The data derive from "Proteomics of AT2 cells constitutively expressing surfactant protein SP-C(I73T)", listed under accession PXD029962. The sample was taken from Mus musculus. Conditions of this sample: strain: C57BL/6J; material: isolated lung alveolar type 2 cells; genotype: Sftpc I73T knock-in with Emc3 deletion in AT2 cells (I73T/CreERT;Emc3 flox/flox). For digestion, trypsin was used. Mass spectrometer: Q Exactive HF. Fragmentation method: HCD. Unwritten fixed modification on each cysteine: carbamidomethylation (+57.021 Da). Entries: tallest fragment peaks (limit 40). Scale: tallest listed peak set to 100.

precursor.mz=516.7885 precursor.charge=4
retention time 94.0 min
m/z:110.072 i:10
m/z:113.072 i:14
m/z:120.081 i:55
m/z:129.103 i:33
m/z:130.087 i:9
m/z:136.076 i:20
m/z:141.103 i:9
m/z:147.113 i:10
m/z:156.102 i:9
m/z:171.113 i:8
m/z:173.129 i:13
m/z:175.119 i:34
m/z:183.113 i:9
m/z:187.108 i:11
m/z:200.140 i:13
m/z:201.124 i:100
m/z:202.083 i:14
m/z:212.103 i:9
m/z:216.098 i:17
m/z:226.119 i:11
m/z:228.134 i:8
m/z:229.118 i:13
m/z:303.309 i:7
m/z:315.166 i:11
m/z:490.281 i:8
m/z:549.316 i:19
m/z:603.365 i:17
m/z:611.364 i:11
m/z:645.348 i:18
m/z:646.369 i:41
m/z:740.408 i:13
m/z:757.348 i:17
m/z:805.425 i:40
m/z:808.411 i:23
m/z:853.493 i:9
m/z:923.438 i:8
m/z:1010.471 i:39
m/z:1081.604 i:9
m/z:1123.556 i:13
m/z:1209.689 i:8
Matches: {"LGMSQIPQKDLLETVHVR": "probable, 90%"}
PTMs: none
Formula: C90H154N26O27S
Calculated monoisotopic mass: 2063.1197 Da
Share of listed intensity explained: 14%
Annotated peaks:
mz,ion
110.072,immonium H
171.113,b2
175.119,y1
611.364,y5
740.408,y6
853.493,y7
1081.604,y9
1209.689,y10